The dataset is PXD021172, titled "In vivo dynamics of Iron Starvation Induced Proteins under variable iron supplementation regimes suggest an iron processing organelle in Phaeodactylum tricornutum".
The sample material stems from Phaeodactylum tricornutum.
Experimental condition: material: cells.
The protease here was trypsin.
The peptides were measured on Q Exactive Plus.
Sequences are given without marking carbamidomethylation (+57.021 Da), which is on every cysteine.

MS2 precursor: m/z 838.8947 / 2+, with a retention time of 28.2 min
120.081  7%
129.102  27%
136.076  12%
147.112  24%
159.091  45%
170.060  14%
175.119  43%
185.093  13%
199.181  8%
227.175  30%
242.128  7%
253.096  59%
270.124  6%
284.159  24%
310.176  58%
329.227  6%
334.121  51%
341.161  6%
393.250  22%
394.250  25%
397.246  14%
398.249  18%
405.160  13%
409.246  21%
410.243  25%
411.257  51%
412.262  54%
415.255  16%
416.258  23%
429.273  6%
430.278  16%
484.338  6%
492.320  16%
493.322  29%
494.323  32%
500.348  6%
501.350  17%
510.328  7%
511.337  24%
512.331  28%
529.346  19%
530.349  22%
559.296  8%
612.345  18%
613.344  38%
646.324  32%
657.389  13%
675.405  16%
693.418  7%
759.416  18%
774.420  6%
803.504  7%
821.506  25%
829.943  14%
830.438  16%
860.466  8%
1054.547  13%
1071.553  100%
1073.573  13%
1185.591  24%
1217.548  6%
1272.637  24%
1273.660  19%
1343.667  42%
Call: WM(+15.99)ASNPNTLSNAQAR (confidence 99%)
Mods: oxidation on M2 | Formula: C69H109N23O24S | Error: +0.7 ppm | Share of listed intensity explained: 30% | Cleavages seen: 9 of 14 | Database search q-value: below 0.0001 | Protein match: Isocitrate lyase (PHATRDRAFT_51088, B7G518) | Residues: 382-396 | Observed mass: 1675.775 Da
Ions assigned:
* 175.119 = y1+ +R
* 559.296 = y5+
* 646.324 = y6+ +S
* 759.416 = y7+ +L
* 860.466 = y8+ +T
* 1071.553 = y10+ +PN
* 1185.591 = y11+ +N
* 1272.637 = y12+ +S
* 1343.667 = y13+ +A
* 334.121 = b2+ +WM(+15.99)
* 405.160 = b3+ +A
* 270.124 = b2-CH4SO+
* 341.161 = b3-CH4SO+
* 159.091 = Imm-W